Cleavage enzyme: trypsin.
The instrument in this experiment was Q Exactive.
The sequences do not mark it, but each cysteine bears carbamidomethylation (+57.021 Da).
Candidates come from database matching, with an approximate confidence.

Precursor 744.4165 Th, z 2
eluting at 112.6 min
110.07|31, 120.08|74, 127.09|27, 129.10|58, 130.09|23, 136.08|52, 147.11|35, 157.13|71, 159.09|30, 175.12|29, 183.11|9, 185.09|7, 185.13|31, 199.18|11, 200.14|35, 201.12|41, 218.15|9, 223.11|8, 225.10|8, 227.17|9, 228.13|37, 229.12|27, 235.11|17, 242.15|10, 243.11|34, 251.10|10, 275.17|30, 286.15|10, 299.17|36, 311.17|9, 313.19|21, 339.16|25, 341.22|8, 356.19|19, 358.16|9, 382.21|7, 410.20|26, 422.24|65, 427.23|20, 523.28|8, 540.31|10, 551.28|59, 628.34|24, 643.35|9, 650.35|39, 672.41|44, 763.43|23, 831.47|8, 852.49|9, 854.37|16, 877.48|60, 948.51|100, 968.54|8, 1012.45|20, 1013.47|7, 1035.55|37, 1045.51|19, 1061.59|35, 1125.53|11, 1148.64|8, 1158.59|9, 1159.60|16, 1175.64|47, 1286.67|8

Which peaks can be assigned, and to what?
* 948.51 = y9
* 120.08 = F immonium
* 157.13 = a2
* 422.24 = y4
* 877.48 = y8
* 551.28 = y5
* 129.10 = y1-H2O
* 1175.64 = y11
* 201.12 = y2-NH3
* 650.35 = y6
* 228.13 = NL internal
* 299.17 = NLA internal
* 147.11 = y1
* 1061.59 = y10
* 200.14 = y2-H2O
* 243.11 = QN internal
* 185.13 = b2
* 275.17 = y3
* 229.12 = VE internal
* 410.20 = b4-NH3
* 763.43 = y7
* 130.09 = y1-NH3
* 313.19 = b3
* 427.23 = b4
* 356.19 = LQN internal
* 540.31 = b5
* 242.15 = LQ internal
* 218.15 = y2
* 643.35 = y12-H2O 2+
* 1286.67 = y12-NH3

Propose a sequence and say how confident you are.
ALQNLANLVEFGAK - 0.99

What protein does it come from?
RASA1 (MEDL_58062, A0A8S3UQZ3), residues 795 to 808.

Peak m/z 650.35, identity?
m/z: 650.35 | Ion: y6 | Description: the last 6 residues (VEFGAK), charge 1+